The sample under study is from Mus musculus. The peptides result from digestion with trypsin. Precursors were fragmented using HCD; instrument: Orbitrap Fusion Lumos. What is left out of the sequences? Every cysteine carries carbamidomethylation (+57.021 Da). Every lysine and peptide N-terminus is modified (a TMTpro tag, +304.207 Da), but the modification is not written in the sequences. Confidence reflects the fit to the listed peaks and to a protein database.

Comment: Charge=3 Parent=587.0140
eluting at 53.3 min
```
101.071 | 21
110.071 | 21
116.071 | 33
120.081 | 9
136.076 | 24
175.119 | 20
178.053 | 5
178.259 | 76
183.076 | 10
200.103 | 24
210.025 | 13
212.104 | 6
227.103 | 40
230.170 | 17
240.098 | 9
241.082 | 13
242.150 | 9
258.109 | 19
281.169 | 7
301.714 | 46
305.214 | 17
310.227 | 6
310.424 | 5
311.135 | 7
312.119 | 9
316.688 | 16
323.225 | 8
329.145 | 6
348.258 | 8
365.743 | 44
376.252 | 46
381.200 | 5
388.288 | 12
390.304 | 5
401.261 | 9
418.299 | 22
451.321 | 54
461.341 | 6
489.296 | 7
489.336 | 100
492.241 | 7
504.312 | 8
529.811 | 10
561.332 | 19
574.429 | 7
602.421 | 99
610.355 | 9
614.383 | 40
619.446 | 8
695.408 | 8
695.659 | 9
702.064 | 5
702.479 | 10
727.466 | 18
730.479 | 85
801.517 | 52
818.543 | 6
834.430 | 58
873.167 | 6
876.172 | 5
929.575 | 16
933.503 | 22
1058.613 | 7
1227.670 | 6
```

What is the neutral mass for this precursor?
Multiplying (m/z − 1.00728) by 3 gives a neutral mass of 1758.020 Da.

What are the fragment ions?
* 101.071 = imm. Q
* 136.076 = imm. Y
* 305.214 = intact tag
* 348.258 = a1
* 376.252 = b1
* 451.321 = y1
* 504.312 = b2
* 561.332 = b3
* 614.383 = y2
* 727.466 = y3
* 834.430 = b6
* 933.503 = b7

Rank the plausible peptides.
- AQGASDVVLYK: firm
Likely also present: ALLQAQEP/2 at m/z 587.34, with y1 116.071, b2 489.336, b3 602.421, b4 730.479, b5 801.517, b6 929.575, b7 1058.613